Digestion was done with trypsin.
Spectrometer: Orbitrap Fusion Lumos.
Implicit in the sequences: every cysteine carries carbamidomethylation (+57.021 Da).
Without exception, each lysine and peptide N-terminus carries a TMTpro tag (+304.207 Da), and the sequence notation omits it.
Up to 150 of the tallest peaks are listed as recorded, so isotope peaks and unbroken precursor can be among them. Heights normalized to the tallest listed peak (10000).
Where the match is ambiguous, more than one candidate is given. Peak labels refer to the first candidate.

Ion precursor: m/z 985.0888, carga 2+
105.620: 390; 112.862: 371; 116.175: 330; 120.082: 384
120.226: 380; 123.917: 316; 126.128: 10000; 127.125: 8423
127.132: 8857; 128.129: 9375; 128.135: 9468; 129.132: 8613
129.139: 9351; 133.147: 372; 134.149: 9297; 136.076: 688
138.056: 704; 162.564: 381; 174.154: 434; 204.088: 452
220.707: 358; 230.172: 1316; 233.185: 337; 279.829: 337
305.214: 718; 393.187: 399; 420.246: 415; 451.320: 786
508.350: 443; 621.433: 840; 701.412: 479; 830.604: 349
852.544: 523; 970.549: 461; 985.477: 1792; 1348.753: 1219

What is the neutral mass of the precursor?
The m/z less the proton mass (1.00728), all multiplied by 2, is 1968.163 Da.

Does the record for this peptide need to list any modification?
No.

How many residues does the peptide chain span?
Its length is 9 residues.

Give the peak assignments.
y1 (451.320) | y2 (508.350) | y3 (621.433) | y6 (970.549) | b1 (420.246) | b2 (852.544) | b6 (1348.753) | immonium F (120.082) | reporter (126.128) | reporter (127.125) | reporter (127.132) | reporter (128.129) | reporter (128.135) | reporter (129.132) | reporter (129.139) | reporter (133.147) | reporter (134.149)

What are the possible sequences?
DKFSFDLGK
How sure: 99%
Competing matches: none

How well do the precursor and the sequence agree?
Using the theoretical m/z of 985.0824, one obtains an error of +6.5 ppm.

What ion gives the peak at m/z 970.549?
The identity of the m/z 970.549 peak is y6: the last 6 residues (SFDLGK), charge 1+.

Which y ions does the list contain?
y1, y2, y3 and y6.